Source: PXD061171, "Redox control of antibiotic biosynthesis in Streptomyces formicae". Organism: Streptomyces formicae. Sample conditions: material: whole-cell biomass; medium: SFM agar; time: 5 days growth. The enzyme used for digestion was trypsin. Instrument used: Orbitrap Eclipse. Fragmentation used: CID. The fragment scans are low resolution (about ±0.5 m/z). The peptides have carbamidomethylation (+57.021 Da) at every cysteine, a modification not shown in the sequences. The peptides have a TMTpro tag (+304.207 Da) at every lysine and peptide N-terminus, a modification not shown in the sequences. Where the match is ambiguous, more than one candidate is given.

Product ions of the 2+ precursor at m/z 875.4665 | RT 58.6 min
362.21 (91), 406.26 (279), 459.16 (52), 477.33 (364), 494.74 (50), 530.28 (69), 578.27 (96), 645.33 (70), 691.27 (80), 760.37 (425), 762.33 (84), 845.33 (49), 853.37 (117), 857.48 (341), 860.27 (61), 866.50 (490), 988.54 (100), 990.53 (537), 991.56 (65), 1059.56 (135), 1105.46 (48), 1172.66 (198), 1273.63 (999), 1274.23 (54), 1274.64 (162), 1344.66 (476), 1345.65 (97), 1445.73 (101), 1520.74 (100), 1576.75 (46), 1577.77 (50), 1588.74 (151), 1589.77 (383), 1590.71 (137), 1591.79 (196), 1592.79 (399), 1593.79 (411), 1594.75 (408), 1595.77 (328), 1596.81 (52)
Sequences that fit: {"TAPADDIALSTASGR": "high"}
Matched intensity: 59%
Cleavages seen: 7 of 14
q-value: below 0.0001
Source protein: FAD-dependent oxidoreductase (KY5_5986c, A0A291QHP9)
Protein positions: 351-365
Observed mass: 1748.918 Da
Peak annotations:
m/z 578.27: y6
m/z 691.27: y7
m/z 762.33: y8
m/z 990.53: y10
m/z 1105.46: y11
m/z 1273.63: y13
m/z 1344.66: y14
m/z 406.26: b1
m/z 477.33: b2
m/z 645.33: b4
m/z 760.37: b5
m/z 988.54: b7
m/z 1059.56: b8
m/z 1172.66: b9
m/z 459.16: b2-H2O
m/z 857.48: b6-H2O
m/z 866.50: precursor-H2O++
m/z 991.56: y10 iso1
m/z 1345.65: y14 iso1